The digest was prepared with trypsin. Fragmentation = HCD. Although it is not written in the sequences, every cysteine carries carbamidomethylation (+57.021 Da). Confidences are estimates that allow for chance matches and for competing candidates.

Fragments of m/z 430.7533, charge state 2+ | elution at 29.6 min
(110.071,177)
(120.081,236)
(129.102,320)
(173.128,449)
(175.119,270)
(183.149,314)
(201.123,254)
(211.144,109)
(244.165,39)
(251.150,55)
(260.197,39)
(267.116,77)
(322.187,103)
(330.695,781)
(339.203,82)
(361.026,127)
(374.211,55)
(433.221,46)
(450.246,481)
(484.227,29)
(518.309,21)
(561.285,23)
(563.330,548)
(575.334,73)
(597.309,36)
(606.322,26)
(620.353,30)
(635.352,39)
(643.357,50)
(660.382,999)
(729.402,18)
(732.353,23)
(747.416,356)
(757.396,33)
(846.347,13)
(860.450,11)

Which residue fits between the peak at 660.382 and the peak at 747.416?
The gap equals 87.034 and corresponds to serine (S), which has a residue mass of 87.032.

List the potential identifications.
- ISPLQFR - strong, 95%

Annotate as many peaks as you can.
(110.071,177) none
(120.081,236) imm F
(129.102,320) none
(173.128,449) a_2
(175.119,270) y_1
(183.149,314) internal-PL-CO
(201.123,254) b_2
(211.144,109) internal-PL
(244.165,39) none
(251.150,55) none
(260.197,39) none
(267.116,77) none
(322.187,103) y_2
(330.695,781) y_5^2
(339.203,82) internal-PLQ
(361.026,127) none
(374.211,55) y_6^2
(433.221,46) y_3-NH3
(450.246,481) y_3
(484.227,29) none
(518.309,21) none
(561.285,23) none
(563.330,548) y_4
(575.334,73) none
(597.309,36) none
(606.322,26) none
(620.353,30) none
(635.352,39) none
(643.357,50) y_5-NH3
(660.382,999) y_5
(729.402,18) y_6-H2O
(732.353,23) none
(747.416,356) y_6
(757.396,33) none
(846.347,13) none
(860.450,11) none

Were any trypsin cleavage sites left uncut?
None present.